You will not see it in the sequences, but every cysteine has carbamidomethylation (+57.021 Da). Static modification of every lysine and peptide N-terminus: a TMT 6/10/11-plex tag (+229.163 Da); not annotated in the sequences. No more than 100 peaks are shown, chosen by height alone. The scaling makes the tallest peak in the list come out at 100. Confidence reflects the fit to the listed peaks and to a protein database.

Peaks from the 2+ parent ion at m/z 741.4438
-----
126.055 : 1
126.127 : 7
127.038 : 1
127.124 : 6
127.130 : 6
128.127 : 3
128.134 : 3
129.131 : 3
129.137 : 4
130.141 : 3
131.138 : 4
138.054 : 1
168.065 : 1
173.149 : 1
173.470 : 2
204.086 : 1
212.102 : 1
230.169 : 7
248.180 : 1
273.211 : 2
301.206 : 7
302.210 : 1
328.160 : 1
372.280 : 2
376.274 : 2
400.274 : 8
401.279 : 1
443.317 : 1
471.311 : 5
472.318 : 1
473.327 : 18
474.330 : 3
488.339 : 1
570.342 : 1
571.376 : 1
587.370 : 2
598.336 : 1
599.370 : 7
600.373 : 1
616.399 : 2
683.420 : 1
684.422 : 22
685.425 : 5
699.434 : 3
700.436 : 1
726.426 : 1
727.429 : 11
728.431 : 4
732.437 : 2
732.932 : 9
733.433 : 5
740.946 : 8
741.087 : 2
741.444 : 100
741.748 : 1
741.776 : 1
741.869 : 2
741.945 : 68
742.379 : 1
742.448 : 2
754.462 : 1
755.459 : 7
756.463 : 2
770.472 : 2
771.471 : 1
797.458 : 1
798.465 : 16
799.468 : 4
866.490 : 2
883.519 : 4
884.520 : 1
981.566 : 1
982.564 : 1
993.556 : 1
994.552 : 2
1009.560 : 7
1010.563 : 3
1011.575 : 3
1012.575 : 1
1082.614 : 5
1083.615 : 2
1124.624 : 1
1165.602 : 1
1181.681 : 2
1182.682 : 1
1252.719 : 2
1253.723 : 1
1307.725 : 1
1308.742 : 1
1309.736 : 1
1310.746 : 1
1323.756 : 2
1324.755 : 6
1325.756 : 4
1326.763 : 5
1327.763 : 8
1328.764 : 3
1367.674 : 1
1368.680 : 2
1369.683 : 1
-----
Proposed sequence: AVAQQAPNPK [high]
Modified residues: only the fixed ones
Chemical formula: C60[13C]8H114N16[15N]2O18
Mass error: -2.5 ppm
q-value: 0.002
Measured neutral mass: 1480.873 Da
Peptide ends: one end was not made by the enzyme
Fragment matches: 126.127 (reporter ion), 127.124 (reporter ion), 127.130 (reporter ion), 128.127 (reporter ion), 128.134 (reporter ion), 129.131 (reporter ion), 129.137 (reporter ion), 130.141 (reporter ion), 131.138 (reporter ion), 212.102 (internal PN), 230.169 (whole tag), 273.211 (a1), 301.206 (b1), 302.210 (b1 isotope), 328.160 (internal AQQ), 372.280 (a2), 376.274 (y1), 400.274 (b2), 401.279 (b2 isotope), 443.317 (a3), 471.311 (b3), 472.318 (b3 isotope), 473.327 (y2), 474.330 (y2 isotope), 570.342 (y3-NH3), 571.376 (a4), 587.370 (y3), 599.370 (b4), 600.373 (b4 isotope), 684.422 (y4), 685.425 (y4 isotope), 699.434 (a5), 700.436 (a5 isotope), 727.429 (b5), 728.431 (b5 isotope), 732.437 (parent-H2O^2), 732.932 (parent-NH3^2), 733.433 (parent-NH3^2 isotope), 741.444 (parent^2), 755.459 (y5), 756.463 (y5 isotope), 770.472 (a6), 771.471 (a6 isotope), 798.465 (b6), 799.468 (b6 isotope), 866.490 (y6-NH3), 883.519 (y6), 884.520 (y6 isotope), 981.566 (a8), 982.564 (a8 isotope), 994.552 (y7-NH3), 1009.560 (b8), 1010.563 (b8 isotope), 1011.575 (y7), 1012.575 (y7 isotope), 1082.614 (y8), 1083.615 (y8 isotope), 1181.681 (y9), 1182.682 (y9 isotope)

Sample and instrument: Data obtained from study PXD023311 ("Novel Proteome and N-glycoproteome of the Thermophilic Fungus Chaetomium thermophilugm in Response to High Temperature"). Organism(s): Thermochaetoides thermophila. Sample conditions: strain: CGMCC 3.17990; material: mycelium; medium: CCM medium; time: 3 days growth; temperature: 30, 50 and 55 °C mixed in one TMT set; fraction: 12. The digestion used trypsin. Instrument and fragmentation method: Q Exactive Plus, HCD.